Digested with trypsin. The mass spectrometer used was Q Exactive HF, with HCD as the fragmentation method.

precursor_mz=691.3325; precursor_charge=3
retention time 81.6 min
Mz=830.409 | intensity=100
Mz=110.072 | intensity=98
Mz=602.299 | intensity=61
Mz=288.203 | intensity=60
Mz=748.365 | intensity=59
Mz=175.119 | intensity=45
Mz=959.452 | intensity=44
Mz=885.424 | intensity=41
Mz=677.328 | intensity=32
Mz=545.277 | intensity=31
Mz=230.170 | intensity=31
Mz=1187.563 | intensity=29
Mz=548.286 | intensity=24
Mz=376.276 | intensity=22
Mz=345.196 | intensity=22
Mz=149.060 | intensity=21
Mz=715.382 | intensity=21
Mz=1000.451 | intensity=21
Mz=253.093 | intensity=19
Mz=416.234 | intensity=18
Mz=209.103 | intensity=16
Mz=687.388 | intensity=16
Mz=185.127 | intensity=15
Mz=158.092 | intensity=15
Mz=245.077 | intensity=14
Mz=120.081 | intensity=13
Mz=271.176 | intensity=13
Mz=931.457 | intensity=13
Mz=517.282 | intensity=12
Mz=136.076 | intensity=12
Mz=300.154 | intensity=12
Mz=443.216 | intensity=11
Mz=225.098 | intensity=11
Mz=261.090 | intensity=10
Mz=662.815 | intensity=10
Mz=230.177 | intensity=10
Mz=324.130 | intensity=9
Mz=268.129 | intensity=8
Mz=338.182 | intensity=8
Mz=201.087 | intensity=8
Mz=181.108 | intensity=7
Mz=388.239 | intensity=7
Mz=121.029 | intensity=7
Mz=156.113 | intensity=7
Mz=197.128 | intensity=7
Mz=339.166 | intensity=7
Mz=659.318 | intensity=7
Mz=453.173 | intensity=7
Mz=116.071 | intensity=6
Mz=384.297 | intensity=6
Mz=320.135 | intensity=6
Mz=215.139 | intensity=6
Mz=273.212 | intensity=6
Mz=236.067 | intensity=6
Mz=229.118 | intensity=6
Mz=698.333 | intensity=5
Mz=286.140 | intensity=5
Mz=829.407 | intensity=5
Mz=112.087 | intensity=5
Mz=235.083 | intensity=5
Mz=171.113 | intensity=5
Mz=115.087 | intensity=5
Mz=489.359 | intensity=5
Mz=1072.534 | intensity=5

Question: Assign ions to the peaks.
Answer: 175.119 [y(1) +R] | 288.203 [y(2) +L] | 548.286 [y(4) +ME] | 677.328 [y(5) +E] | 339.166 [y(5)^2+] | 748.365 [y(6) +A] | 885.424 [y(7) +H] | 443.216 [y(7)^2+] | 1000.451 [y(8) +D] | 345.196 [b(1) +[+229.1629]-D] | 416.234 [b(2) +A] | 545.277 [b(3) +E] | 602.299 [b(4) +G] | 715.382 [b(5) +L] | 830.409 [b(6) +D] | 959.452 [b(7) +E] | 1072.534 [b(8) +I] | 1187.563 [b(9) +D] | 662.815 [b(10)^2+ +H] | 698.333 [b(11)^2+ +A] | 158.092 [y(1)-NH3] | 271.176 [y(2)-NH3] | 659.318 [y(5)-H2O] | 388.239 [a(2)] | 517.282 [a(3)] | 687.388 [a(5)] | 931.457 [a(7)] | 171.113 [internal GL] | 181.108 [internal HA-CO] | 201.087 [internal AE] | 209.103 [internal HA] | 225.098 [internal DH-CO] | 229.118 [internal LD] | 245.077 [internal DE] | 253.093 [internal DH] | 261.090 [internal EM] | 286.140 [internal GLD] | 300.154 [internal EGL] | 324.130 [internal DHA] | 453.173 [internal DHAE] | 110.072 [imm H] | 112.087 [imm R-NH3] | 230.170 [tag ion]

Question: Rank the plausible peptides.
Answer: [+229.1629]-DAEGLDEIDHAEMELR (0.99)

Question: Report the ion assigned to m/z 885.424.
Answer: m/z 885.424 is due to y(7), that is, the last 7 residues (HAEMELR), charge 1+.

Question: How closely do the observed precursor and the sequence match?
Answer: Calculated m/z: 691.3316; error: +1.2 ppm.

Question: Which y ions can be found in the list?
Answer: y1, y2, y4, y5, y6, y7 and y8.

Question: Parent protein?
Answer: Plasma membrane calcium-transporting ATPase 4 (ATP2B4, P23634), residues 1072 to 1087.